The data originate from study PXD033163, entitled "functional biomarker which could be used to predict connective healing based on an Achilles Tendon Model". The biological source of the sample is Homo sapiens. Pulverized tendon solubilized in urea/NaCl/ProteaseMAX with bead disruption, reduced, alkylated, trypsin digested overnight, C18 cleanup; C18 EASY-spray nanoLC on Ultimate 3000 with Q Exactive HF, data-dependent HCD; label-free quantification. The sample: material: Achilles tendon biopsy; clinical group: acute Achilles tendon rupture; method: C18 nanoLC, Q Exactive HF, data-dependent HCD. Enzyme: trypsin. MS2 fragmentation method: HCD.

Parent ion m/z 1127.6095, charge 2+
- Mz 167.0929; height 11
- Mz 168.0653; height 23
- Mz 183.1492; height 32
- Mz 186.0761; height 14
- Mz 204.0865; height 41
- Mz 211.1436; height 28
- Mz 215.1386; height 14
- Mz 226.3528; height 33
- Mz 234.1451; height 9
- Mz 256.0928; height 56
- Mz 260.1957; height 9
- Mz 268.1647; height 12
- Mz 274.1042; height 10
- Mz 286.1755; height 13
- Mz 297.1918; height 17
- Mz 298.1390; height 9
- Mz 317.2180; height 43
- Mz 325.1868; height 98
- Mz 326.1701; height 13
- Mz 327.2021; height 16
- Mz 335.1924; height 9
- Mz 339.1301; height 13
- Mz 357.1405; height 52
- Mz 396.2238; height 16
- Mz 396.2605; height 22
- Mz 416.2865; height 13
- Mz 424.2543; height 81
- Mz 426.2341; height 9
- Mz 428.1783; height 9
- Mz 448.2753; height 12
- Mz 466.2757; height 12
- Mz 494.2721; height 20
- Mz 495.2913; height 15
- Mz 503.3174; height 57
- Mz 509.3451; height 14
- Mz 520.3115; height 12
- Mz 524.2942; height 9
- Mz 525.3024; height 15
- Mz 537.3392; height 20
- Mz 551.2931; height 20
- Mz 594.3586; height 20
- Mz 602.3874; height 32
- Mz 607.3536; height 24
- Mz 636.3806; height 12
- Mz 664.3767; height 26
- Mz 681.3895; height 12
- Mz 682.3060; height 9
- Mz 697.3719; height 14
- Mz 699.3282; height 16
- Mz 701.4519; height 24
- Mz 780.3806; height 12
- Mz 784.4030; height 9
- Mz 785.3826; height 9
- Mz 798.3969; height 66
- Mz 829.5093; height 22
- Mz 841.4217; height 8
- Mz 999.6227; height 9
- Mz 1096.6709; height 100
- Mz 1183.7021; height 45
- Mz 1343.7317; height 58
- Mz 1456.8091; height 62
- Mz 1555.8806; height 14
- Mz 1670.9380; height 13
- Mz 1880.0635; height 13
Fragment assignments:
y2	260.1957
y3	317.2180
y4	416.2865
y5	503.3174
y6	602.3874
y7	701.4519
y8	829.5093
y10	999.6227
y11	1096.6709
y12	1183.7021
y13	1343.7317
y14	1456.8091
y15	1555.8806
y18	1880.0635
b2	274.1042
b6	699.3282
b7	798.3969
b2-18	256.0928
b3-18	357.1405
b6-17	682.3060
b7-18	780.3806
internal PL-28	183.1492
internal PL	211.1436
internal PGI	268.1647
internal VVS	286.1755
internal PLN	325.1868
internal LNV	327.2021
internal PGIQ	396.2238
internal PLNV	424.2543
internal TPLN	426.2341
internal PGIQV	495.2913
internal PLNVL	537.3392
internal PGIQVV	594.3586
internal PLNVLC[+57.0215]	697.3719
Potential peptides: {"[+57.0215]-DTTPLNVLC[+57.0215]SPGIQVVSVGIK": "tentative", "D[+57.0215]TTPLNVLC[+57.0215]SPGIQVVSVGIK": "speculative"}
These differ only in where the modification sits.
Neutral mass: 2253.204 Da